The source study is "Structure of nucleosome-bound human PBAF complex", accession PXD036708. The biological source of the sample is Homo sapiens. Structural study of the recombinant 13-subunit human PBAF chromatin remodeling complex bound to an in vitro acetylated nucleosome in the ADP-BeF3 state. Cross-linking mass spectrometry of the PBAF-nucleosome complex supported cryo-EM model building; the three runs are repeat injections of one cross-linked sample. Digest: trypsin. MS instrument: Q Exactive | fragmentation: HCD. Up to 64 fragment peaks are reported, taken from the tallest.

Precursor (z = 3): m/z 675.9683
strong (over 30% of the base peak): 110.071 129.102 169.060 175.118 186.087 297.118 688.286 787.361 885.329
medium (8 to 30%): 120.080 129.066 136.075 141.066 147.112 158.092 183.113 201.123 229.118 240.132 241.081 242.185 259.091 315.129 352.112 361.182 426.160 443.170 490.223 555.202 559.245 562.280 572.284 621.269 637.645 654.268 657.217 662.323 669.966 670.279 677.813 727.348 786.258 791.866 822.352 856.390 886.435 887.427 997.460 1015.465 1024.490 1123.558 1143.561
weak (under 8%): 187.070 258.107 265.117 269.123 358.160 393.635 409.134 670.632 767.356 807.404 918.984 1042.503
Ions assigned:
mz,ion
175.118,y1 +R
361.182,y3 +GE
490.223,y4 +E
657.217,y5 +S[Phospho]
786.258,y6 +E
393.635,y6^2+
885.329,y7 +V
443.170,y7^2+
621.269,y10^2+ +KEV
677.813,y11^2+ +L
727.348,y12^2+ +V
791.866,y13^2+ +E
856.390,y14^2+ +E
187.070,b2 +EG
315.129,b3 +Q
1042.503,b9
158.092,y1-NH3
559.245,y5-H3PO4
688.286,y6-H3PO4
787.361,y7-H3PO4
1015.465,y9-H3PO4
1143.561,y10-H3PO4
572.284,y10-H3PO4^2+
807.404,y14-H3PO4^2+
169.060,b2-H2O
297.118,b3-H2O
426.160,b4-H2O
555.202,b5-H2O
654.268,b6-H2O
767.356,b7-H2O
1024.490,b9-H2O
1123.558,b10-H2O
562.280,b10-H2O^2+
669.966,prec-H2O^3+
186.087,int. GQ
201.123,int. EV-CO
229.118,int. EV
241.081,int. EE-H2O
242.185,int. LK
258.107,int. QE
259.091,int. EE
358.160,int. EEV
Sequences that fit:
* EGQEEVLKEVVES[Phospho]EGER 0.99
PTMs: phosphorylation on S13
Molecular formula: C80H133N22O37P
Calculated mass: 2024.8940 Da
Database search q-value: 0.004
From protein: SWI/SNF complex subunit SMARCC2 (SMARCC2, Q8TAQ2)
Residues: 829-845
Organism: Homo sapiens
Order taken from the database: E1-G2, K8-E9, G15-E16